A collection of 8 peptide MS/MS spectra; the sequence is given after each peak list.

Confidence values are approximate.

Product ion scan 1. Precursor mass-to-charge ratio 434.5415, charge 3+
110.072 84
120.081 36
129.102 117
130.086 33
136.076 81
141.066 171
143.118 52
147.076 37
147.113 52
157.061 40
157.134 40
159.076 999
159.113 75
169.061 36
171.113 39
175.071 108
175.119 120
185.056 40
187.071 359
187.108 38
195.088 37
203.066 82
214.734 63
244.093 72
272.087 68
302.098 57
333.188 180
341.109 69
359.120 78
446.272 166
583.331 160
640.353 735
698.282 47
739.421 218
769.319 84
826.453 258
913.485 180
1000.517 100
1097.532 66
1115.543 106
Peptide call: DADSSSVGHLGTR
ID confidence: very strong, 99%
Molecular formula: C51H84N18O22 | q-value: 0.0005 | Order not shown by the fragments: D1-A2, G11-T12
Identified fragments: 110.072 (H immonium), 143.118 (int. LG-CO), 147.076 (int. SS-CO), 157.061 (int. SS-H2O), 159.076 (a2), 159.113 (int. SV-CO), 169.061 (b2-H2O), 171.113 (int. LG), 175.071 (int. SS), 175.119 (y1), 185.056 (int. DS-H2O), 187.071 (b2), 187.108 (int. SV), 195.088 (int. GH), 203.066 (int. DS), 302.098 (b3), 333.188 (y3), 446.272 (y4), 583.331 (y5), 640.353 (y6), 739.421 (y7), 826.453 (y8), 913.485 (y9), 1000.517 (y10), 1097.532 (y11-H2O), 1115.543 (y11)

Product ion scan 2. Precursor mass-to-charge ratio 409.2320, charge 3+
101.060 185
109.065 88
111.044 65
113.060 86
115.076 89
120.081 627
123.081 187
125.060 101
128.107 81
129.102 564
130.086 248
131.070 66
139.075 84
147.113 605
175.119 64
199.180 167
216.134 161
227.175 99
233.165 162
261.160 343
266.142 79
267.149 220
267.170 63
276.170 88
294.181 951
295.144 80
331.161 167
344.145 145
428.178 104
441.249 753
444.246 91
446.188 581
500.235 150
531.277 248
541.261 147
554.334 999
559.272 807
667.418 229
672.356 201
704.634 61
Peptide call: SKDDILLFFK
ID confidence: very strong, 99%
Molecular formula: C59H92N12O16 | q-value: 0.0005 | Order not shown by the fragments: S1-K2
Identified fragments: 120.081 (F immonium), 129.102 (y1-H2O), 130.086 (y1-NH3), 147.113 (y1), 199.180 (int. IL-CO), 216.134 (b2), 227.175 (int. IL), 233.165 (int. LF-CO), 261.160 (int. LF), 267.149 (int. FF-CO), 276.170 (y2-H2O), 294.181 (y2), 295.144 (int. FF), 331.161 (b3), 344.145 (int. DDI), 428.178 (b4-H2O), 441.249 (y3), 446.188 (b4), 531.277 (a5), 541.261 (b5-H2O), 554.334 (y4), 559.272 (b5), 667.418 (y5), 672.356 (b6)

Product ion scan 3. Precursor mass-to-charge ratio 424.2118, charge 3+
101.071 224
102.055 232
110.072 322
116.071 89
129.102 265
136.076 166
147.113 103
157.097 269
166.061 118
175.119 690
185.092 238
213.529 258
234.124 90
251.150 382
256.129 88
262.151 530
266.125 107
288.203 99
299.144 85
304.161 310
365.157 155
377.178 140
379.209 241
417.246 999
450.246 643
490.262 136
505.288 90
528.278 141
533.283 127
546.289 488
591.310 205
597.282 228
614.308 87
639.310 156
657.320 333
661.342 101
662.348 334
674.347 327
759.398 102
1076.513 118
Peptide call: IHQAM(ox)QELER
ID confidence: very strong, 99%
Molecular formula: C52H87N17O18S | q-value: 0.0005 | Order not shown by the fragments: I1-H2
Identified fragments: 101.071 (Q immonium), 102.055 (E immonium), 110.072 (H immonium), 175.119 (y1), 251.150 (b2), 266.125 (int. HQ), 299.144 (b5^2+), 304.161 (y2), 379.209 (b3), 417.246 (y3), 450.246 (b4), 528.278 (y4-H2O), 533.283 (b5-CH4SO), 546.289 (y4), 597.282 (b5), 657.320 (y5-NH3), 661.342 (b6-CH4SO), 674.347 (y5)

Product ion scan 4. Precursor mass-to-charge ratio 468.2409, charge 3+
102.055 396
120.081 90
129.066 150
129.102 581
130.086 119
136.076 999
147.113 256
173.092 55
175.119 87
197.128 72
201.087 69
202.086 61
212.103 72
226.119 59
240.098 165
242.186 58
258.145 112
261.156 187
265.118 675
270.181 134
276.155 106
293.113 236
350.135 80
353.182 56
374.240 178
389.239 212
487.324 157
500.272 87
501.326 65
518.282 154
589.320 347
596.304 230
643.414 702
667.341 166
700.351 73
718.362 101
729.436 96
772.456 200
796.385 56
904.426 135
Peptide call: EQLKDAEAELEK
ID confidence: very strong, 99%
Molecular formula: C59H99N15O24 | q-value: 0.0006 | Protein: ATPase GET3-like (LOC104216351, A0A1U7VRZ5) | Position in protein: 342-353 | Order not shown by the fragments: E1-K4, D5-A6
Identified fragments: 102.055 (a1), 129.102 (y1-H2O), 130.086 (y1-NH3), 147.113 (y1), 240.098 (b2-H2O), 258.145 (y2-H2O), 276.155 (y2), 353.182 (b3-H2O), 389.239 (y3), 500.272 (y4-H2O), 518.282 (y4), 589.320 (y5), 596.304 (b5-H2O), 667.341 (b6-H2O), 700.351 (y6-H2O), 718.362 (y6), 796.385 (b7-H2O), 904.426 (y8)

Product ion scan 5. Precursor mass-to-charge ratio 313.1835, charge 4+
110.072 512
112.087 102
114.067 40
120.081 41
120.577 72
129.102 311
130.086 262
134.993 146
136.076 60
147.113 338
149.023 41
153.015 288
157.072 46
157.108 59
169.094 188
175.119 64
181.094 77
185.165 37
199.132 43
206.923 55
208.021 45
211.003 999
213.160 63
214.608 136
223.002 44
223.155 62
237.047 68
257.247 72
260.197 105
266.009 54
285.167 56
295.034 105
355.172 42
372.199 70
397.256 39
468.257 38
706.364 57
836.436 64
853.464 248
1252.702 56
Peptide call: RQSLRPDHIK
ID confidence: very strong, 99%
Molecular formula: C53H92N20O15 | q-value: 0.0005 | Order not shown by the fragments: R1-Q2, L4-D7
Identified fragments: 110.072 (H immonium), 112.087 (R-NH3 immonium), 129.102 (y1-H2O), 130.086 (y1-NH3), 147.113 (y1), 199.132 (y3^2+), 260.197 (y2), 285.167 (b2), 355.172 (b3-NH3), 372.199 (b3), 397.256 (y3), 468.257 (b4-NH3), 836.436 (b7-NH3), 853.464 (b7)

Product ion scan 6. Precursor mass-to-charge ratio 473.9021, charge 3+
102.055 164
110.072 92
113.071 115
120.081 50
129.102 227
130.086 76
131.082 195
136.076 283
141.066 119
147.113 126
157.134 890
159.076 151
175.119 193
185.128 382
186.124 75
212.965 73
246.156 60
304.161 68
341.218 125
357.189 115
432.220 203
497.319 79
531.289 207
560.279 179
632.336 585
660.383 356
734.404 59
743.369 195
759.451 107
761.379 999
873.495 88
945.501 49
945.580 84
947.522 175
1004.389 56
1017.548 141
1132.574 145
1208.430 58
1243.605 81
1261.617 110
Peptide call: GTEDGSNVYRPPK
ID confidence: very strong, 99%
Molecular formula: C60H94N18O22 | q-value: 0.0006 | Order not shown by the fragments: G1-T2, G5-S6
Identified fragments: 102.055 (E immonium), 129.102 (y1-H2O), 130.086 (y1-NH3), 131.082 (a2), 136.076 (Y immonium), 141.066 (b2-H2O), 147.113 (y1), 159.076 (b2), 341.218 (y3), 497.319 (y4), 660.383 (y5), 759.451 (y6), 873.495 (y7), 1017.548 (y9), 1132.574 (y10), 1243.605 (y11-H2O), 1261.617 (y11)

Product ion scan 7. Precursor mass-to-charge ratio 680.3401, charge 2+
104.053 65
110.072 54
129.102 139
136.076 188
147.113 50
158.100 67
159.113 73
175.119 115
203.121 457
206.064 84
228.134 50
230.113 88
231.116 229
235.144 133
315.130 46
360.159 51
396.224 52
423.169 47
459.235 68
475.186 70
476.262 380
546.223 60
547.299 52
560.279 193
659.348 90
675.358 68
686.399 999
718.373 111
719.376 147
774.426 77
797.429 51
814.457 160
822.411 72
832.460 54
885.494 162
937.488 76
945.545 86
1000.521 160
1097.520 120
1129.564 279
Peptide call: MVEDAQPIPGFR
ID confidence: very strong, 99%
Molecular formula: C60H94N16O18S | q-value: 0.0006 | Order not shown by the fragments: M1-V2, P7-I8, P9-F11
Identified fragments: 104.053 (M immonium), 175.119 (y1), 203.121 (a2), 231.116 (b2), 315.130 (int. DAQ), 360.159 (b3), 459.235 (y4-NH3), 475.186 (b4), 476.262 (y4), 546.223 (b5), 686.399 (y6), 797.429 (y7-NH3), 814.457 (y7), 885.494 (y8), 1000.521 (y9), 1129.564 (y10)

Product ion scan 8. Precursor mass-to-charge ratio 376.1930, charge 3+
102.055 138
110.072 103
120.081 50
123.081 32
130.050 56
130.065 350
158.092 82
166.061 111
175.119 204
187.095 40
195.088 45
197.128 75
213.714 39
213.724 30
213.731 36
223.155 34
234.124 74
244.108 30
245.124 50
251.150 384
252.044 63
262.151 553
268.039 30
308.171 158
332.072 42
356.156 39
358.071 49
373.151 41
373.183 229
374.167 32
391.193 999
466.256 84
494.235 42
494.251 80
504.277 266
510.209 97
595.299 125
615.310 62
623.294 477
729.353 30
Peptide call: IHGWEIESR
ID confidence: very strong, 99%
Molecular formula: C50H75N15O15 | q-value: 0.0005 | Order not shown by the fragments: I1-H2
Identified fragments: 102.055 (E immonium), 110.072 (H immonium), 158.092 (y1-NH3), 175.119 (y1), 187.095 (y3-H2O^2+), 195.088 (int. HG), 223.155 (a2), 244.108 (int. GW), 245.124 (y2-NH3), 251.150 (b2), 262.151 (y2), 308.171 (b3), 373.151 (int. GWE), 373.183 (y3-H2O), 374.167 (y3-NH3), 391.193 (y3), 466.256 (a4), 494.251 (b4), 504.277 (y4), 510.209 (int. HGWE), 595.299 (a5), 615.310 (y5-H2O), 623.294 (b5)

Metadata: Sampled organism(s): Nicotiana benthamiana. Protein cleavage by trypsin. The peak lists were processed by MaxQuant, which moves fragments of known charge to their 1+ m/z.